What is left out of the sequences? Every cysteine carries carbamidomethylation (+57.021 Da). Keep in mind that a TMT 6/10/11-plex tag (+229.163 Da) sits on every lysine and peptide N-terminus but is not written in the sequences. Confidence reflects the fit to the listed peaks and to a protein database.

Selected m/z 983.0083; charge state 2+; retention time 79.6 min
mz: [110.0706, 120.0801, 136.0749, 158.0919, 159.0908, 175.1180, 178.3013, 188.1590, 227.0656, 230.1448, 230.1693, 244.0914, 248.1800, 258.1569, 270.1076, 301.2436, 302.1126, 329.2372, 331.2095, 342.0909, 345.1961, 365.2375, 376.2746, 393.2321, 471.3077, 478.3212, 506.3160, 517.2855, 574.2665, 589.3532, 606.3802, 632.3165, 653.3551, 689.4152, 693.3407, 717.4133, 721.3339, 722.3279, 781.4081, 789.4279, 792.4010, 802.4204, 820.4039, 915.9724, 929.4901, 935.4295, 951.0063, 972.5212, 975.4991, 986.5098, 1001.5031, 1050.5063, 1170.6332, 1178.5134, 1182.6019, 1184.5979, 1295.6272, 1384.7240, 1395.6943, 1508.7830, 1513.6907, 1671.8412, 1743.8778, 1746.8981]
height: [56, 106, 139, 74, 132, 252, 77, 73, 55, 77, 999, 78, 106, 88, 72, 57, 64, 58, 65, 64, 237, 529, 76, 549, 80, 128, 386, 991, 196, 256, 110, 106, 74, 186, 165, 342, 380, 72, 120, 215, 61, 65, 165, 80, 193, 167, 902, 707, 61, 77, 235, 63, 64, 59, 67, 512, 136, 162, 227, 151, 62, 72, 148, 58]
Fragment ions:
y1+ +R: 175.12
y3+ +VG: 331.21
y4+ +W: 517.29
y5+ +D: 632.32
y7+ +AV: 802.42
y9+ +GL: 972.52
y11+ +PD: 1184.60
b1+ +Y: 393.23
b2+ +L: 506.32
b3+ +M[Oxidation]: 653.36
b4+ +Q: 781.41
b7+ +PDG: 1050.51
y1-NH3+: 158.09
y12-NH3+: 1295.63
y13-CH4SO+: 1395.69
y14-CH4SO+: 1508.78
b3-CH4SO+: 589.35
b4-CH4SO+: 717.41
b6-CH4SO+: 929.49
b7-CH4SO+: 986.51
b9-CH4SO+: 1170.63
b11-CH4SO+: 1384.72
a1+: 365.24
a2+: 478.32
parent-CH4SO++: 951.01
int. PDG: 270.11
int. DW: 302.11
Imm-Y: 136.07
Imm-W: 159.09
tag ion: 230.17
Peptide: YLM[Oxidation]QPDGLAVDWVGR 99%
Calculated monoisotopic mass: 1964.0029 Da; Precursor error: -0.4 ppm; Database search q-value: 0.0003; Taxon: Mus musculus; Residues the ladder does not order: P5-D6, A9-V10, V13-G14

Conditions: The study's record names Homo sapiens and Mus musculus. Sample details: method: TMT isobaric labelling, high pH reversed-phase fractionation, nanoLC-MS/MS DDA; fraction: fraction 3. Proteolysis was carried out with trypsin. The data were collected using HCD fragmentation.